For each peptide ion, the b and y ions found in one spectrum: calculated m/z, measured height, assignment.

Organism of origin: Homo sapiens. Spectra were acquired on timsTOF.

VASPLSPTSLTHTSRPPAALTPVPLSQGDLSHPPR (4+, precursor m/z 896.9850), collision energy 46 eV
[355.1976, 325] "b4",
[369.2245, 921] "y3",
[468.2816, 325] "b5",
[593.3154, 751] "y5",
[652.3413, 720] "y12 2+",
[690.3619, 434] "b14 2+",
[706.3995, 503] "y6",
[750.4019, 194] "y14 2+",
[800.9257, 503] "y15 2+",
[821.4265, 333] "y7",
[857.4678, 170] "y16 2+",
[865.4652, 596] "b17 2+",
[878.4479, 426] "y8",
[928.5049, 434] "y18 2+",
[936.5023, 999] "b19 2+",
[1025.5576, 341] "y20 2+",
[1093.5385, 805] "y10",
[1141.6288, 589] "b23 2+",
[1191.6368, 387] "b12",
[1303.6753, 418] "y12"

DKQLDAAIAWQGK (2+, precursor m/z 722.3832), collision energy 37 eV
[244.1292, 861] "b2",
[332.1928, 999] "y3",
[372.1878, 559] "b3",
[485.2718, 550] "b4",
[518.2722, 358] "y4",
[589.3093, 532] "y5",
[600.2988, 385] "b5",
[671.3359, 477] "b6",
[702.3933, 202] "y6",
[742.3730, 431] "b7",
[773.4305, 605] "y7",
[844.4676, 367] "y8",
[855.4570, 477] "b8",
[926.4942, 522] "b9",
[959.4945, 284] "y9",
[1072.5786, 798] "y10",
[1112.5735, 467] "b10",
[1200.6372, 257] "y11",
[1240.6321, 403] "b11"

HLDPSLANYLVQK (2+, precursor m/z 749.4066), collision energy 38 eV
[251.1503, 889] "b2",
[366.1772, 736] "b3",
[374.2398, 999] "y3",
[463.2299, 538] "b4",
[487.3239, 571] "y4",
[650.3872, 768] "y5",
[663.3461, 988] "b6",
[734.3832, 790] "b7",
[835.4672, 615] "y7",
[848.4261, 494] "b8",
[948.5513, 648] "y8",
[1011.4894, 538] "b9",
[1035.5834, 560] "y9",
[1124.5735, 582] "b10",
[1132.6361, 132] "y10",
[1223.6418, 758] "b11",
[1247.6631, 406] "y11"

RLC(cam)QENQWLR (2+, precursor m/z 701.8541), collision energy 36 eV
[430.2231, 999] "b3",
[687.3243, 175] "b5",
[716.3839, 999] "y5",
[801.3672, 450] "b6",
[929.4258, 861] "b7",
[1115.5051, 599] "b8",
[1228.5891, 524] "b9"

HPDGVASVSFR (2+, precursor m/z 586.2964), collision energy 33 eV
[235.1190, 999] "b2",
[407.1674, 759] "b4",
[506.2358, 360] "b5",
[577.2729, 408] "b6",
[595.3198, 456] "y5",
[666.3569, 711] "y6",
[763.3734, 831] "b8",
[765.4254, 224] "y7",
[822.4468, 799] "y8",
[850.4053, 376] "b9",
[937.4738, 80] "y9",
[1034.5265, 911] "y10"

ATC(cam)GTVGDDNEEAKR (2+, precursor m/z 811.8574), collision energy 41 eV
[333.1227, 578] "b3",
[491.1919, 440] "b5",
[503.2936, 962] "y4",
[590.2603, 779] "b6",
[746.3792, 376] "y6",
[861.4061, 431] "y7",
[976.4330, 999] "y8",
[1033.4545, 632] "y9",
[1132.5229, 293] "y10",
[1233.5706, 119] "y11",
[1290.5920, 550] "y12"

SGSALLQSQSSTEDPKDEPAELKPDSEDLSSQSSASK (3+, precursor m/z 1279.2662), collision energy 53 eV
[416.2140, 772] "b5",
[529.2980, 613] "b6",
[694.3366, 999] "y7",
[744.3887, 514] "b8",
[781.3687, 139] "y8",
[839.9102, 603] "y16 2+",
[1280.5985, 890] "y24 2+",
[1391.6285, 346] "b14"

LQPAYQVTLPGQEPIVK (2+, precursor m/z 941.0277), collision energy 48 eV
[242.1499, 175] "b2",
[410.2398, 147] "b4",
[456.3181, 283] "y4",
[573.3031, 125] "b5",
[585.3607, 218] "y5",
[701.3617, 244] "b6",
[770.4407, 269] "y7",
[800.4301, 269] "b7",
[867.4935, 999] "y8",
[980.5775, 311] "y9",
[1014.5619, 251] "b9",
[1081.6252, 179] "y10",
[1180.6936, 97] "y11",
[1308.7522, 254] "y12",
[1471.8156, 122] "y13",
[1639.9054, 36] "y15"

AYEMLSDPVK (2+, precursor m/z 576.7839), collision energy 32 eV
[235.1077, 489] "b2",
[343.2340, 833] "y3",
[364.1503, 385] "b3",
[458.2609, 822] "y4",
[495.1908, 864] "b4",
[545.2930, 999] "y5",
[658.3770, 645] "y6",
[789.4175, 958] "y7",
[918.4601, 884] "y8",
[1081.5234, 510] "y9"

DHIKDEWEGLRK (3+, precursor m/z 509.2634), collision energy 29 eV
[253.0931, 879] "b2",
[303.2139, 376] "y2",
[366.1772, 736] "b3",
[369.6745, 676] "b6 2+",
[473.3195, 300] "y4",
[580.8066, 871] "y9 2+",
[602.3621, 579] "y5",
[609.2991, 699] "b5",
[637.3486, 999] "y10 2+",
[738.3417, 436] "b6",
[788.4413, 496] "y6",
[924.4210, 180] "b7",
[1032.5109, 443] "y8"